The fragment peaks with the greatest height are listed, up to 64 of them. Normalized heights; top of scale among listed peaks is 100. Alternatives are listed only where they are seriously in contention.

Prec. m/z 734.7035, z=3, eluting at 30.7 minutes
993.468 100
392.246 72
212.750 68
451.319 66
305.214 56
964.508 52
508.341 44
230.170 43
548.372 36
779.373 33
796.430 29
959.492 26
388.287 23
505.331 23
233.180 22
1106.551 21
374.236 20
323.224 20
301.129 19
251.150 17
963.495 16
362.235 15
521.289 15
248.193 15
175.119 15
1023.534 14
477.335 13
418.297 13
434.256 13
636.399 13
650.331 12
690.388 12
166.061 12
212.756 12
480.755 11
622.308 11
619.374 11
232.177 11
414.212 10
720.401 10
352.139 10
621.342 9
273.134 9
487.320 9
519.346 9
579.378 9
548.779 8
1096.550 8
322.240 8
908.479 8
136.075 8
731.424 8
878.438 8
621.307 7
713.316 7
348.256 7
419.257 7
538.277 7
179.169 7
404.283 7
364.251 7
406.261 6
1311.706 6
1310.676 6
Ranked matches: {"[TMTpro]-SEEEVDIHYC[Carbamidomethyl]QGK[TMTpro]": "secure"}
Elemental formula: C82[13C]14H150N20[15N]4O32S
Theoretical neutral mass: 2201.0920 Da
Error: -1.5 ppm
Matched intensity: 49%
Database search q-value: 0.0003
From protein: von Willebrand factor (Vwf, F1M957)
Protein's organism: Rattus norvegicus
Stretches of unproven order: none
Peak assignments:
ion	m/z
immonium Y	136.075
IH internal	251.150
HY-CO internal	273.134
HY internal	301.129
tag ion	305.214
a1	364.251
b1	392.246
IHY internal	414.212
y1	451.319
y2	508.341
b2	521.289
y6(2+)	548.779
y3-NH3	619.374
b8(2+)	622.308
y3	636.399
b3	650.331
b4	779.373
y4	796.430
b5	878.438
y5	959.492
b6	993.468
y6	1096.550
b7	1106.551

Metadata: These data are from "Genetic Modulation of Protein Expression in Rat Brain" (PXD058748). Source species: Rattus norvegicus. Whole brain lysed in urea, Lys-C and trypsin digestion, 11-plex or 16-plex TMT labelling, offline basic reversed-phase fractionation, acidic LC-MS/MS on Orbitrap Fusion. Experimental condition: material: whole brain. enzyme=trypsin. Spectra were recorded on Orbitrap Fusion using HCD fragmentation.